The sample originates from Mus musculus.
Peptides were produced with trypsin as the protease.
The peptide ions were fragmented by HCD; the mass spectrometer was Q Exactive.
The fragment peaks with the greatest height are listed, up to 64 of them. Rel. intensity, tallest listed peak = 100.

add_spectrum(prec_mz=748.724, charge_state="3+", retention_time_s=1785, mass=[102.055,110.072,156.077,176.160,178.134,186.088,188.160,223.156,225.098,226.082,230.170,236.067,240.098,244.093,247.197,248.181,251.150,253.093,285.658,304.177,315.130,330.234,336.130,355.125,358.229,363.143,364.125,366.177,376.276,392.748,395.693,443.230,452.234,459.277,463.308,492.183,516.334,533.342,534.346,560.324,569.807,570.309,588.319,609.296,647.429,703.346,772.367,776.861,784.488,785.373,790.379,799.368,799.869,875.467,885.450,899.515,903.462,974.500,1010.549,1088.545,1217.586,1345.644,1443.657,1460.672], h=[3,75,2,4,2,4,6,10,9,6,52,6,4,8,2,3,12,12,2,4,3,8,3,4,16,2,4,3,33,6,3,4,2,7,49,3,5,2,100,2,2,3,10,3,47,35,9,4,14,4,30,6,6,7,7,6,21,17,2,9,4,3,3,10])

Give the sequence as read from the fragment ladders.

Since the precursor at m/z 748.724 has charge 3+, its neutral mass is 2243.150 Da.

Starting from water plus a proton (19.018), the y series reads from the C-terminus:
y1 376.276: +357.258 = K(+229.16)
y2 463.308: +87.032 = S
y3 534.346: +71.038 = A
y4 647.429: +113.083 = L/I
y5 784.488: +137.059 = H
y6 899.515: +115.027 = D
From the last y ion to the intact peptide (MH+): 1344.64 = an unassigned stretch

b-ion series, N-terminus onward, starting at 1.007 (a proton):
b1 358.229: +357.222 = Q with the terminal +229.16
b2 459.277: +101.048 = T
b3 588.319: +129.042 = E
b4 703.346: +115.027 = D
b5 790.379: +87.033 = S
b6 903.462: +113.083 = L/I
b7 974.500: +71.038 = A
b8 1088.545: +114.045 = N
b9 1217.586: +129.041 = E
b10 1345.644: +128.058 = Q
b11 1460.672: +115.028 = D

The spectrum is assigned to (+229.16)-QTEDSLANEQDHLASK(+229.16), calculated mass 2243.144 Da. Caveat: nothing in these steps tells L from I.

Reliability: almost certain
What each peak is: [(102.055, "imm E"), (110.072, "imm H"), (186.088, "AN internal"), (223.156, "y2-H2O++"), (225.098, "DH-CO internal"), (226.082, "NE-H2O internal"), (230.170, "tag ion"), (244.093, "NE internal"), (251.150, "HL internal"), (253.093, "DH internal"), (315.130, "ANE internal"), (330.234, "a1"), (358.229, "b1"), (366.177, "DHL internal"), (376.276, "y1"), (392.748, "y5++"), (459.277, "b2"), (463.308, "y2"), (516.334, "y3-H2O"), (534.346, "y3"), (560.324, "a3"), (569.807, "y8-H2O++"), (570.309, "b3-H2O"), (588.319, "b3"), (647.429, "y4"), (703.346, "b4"), (772.367, "b5-H2O"), (784.488, "y5"), (790.379, "b5"), (799.368, "b12++"), (799.869, "b12++ M+1"), (875.467, "a6"), (885.450, "b6-H2O"), (899.515, "y6"), (903.462, "b6"), (974.500, "b7"), (1010.549, "y7-NH3"), (1088.545, "b8"), (1217.586, "b9"), (1345.644, "b10"), (1443.657, "b11-NH3"), (1460.672, "b11")]